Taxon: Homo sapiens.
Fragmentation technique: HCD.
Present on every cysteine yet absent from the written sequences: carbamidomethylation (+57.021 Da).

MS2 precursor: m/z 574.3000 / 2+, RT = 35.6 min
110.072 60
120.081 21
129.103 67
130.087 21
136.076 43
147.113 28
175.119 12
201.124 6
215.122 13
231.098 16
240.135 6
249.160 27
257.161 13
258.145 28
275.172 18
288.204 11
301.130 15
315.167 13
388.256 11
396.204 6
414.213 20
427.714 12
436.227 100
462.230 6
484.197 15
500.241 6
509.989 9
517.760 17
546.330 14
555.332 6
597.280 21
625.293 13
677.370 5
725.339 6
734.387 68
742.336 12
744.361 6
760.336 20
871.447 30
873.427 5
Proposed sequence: IYHGMSALQK (confidence 99%)
Modifications: none | Elemental formula: C51H82N14O14S | Calculated mass: 1146.5856 Da | Precursor error: -0.1 ppm | From protein: Chromodomain-helicase-DNA-binding protein 1-like (CHD1L, Q86WJ1) | Species: Homo sapiens | Order not fixed by the main ion series: S6-A7
Peak assignments:
110.072 60 imm. H
120.081 21 ?
129.103 67 y1-H2O+
130.087 21 y1-NH3+
136.076 43 imm. Y
147.113 28 y1+
175.119 12 ?
201.124 6 ?
215.122 13 ?
231.098 16 ?
240.135 6 ?
249.160 27 a2+
257.161 13 y2-H2O+
258.145 28 y2-NH3+
275.172 18 y2+
288.204 11 ?
301.130 15 int. YH
315.167 13 ?
388.256 11 y3+
396.204 6 b3-H2O+
414.213 20 b3+
427.714 12 y8-NH3++
436.227 100 y8++
462.230 6 ?
484.197 15 ?
500.241 6 ?
509.989 9 ?
517.760 17 y9++
546.330 14 y5+
555.332 6 ?
597.280 21 ?
625.293 13 ?
677.370 5 y6+
725.339 6 ?
734.387 68 y7+
742.336 12 b7-H2O+
744.361 6 ?
760.336 20 b7+
871.447 30 y8+
873.427 5 b8+